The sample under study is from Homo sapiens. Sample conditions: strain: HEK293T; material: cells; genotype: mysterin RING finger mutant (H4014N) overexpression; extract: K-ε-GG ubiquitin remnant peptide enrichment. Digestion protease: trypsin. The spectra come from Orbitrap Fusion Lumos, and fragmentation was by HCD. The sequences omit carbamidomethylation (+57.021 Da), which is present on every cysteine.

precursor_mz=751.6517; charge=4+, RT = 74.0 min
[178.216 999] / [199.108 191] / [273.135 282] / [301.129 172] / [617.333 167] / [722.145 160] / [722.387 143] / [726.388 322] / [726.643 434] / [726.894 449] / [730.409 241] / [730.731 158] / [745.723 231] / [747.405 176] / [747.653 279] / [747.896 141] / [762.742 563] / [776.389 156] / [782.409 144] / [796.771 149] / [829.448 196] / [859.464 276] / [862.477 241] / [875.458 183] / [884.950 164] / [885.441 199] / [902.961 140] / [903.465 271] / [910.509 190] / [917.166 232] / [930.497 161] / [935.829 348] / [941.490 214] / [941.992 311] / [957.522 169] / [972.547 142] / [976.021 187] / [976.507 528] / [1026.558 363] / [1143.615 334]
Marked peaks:
ion	m/z
y7	730.409
y8	859.464
y9	972.547
y15++	910.509
y16++	976.021
y17++	1026.558
y19++	1143.615
y19+++	762.742
y21+++	829.448
y22+++	862.477
y24+++	935.829
y25++++	726.388
b2	199.108
b6	617.333
b15-NH3++	875.458
prec-NH3++++	747.405
y25++++ iso1	726.643
y25++++ iso2	726.894
prec-NH3++++ iso1	747.653
Best hit: TPGYVVTPHTMNLLK[GG]QHLEITGGQVR, 0.90
Elemental formula: C132H215N39O39S
Monoisotopic mass: 3002.5760 Da
Precursor mass error: +0.6 ppm
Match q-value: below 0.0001
Residues whose order the peaks leave open: G3-Y4, P8-H9, N12-H17, I20-R26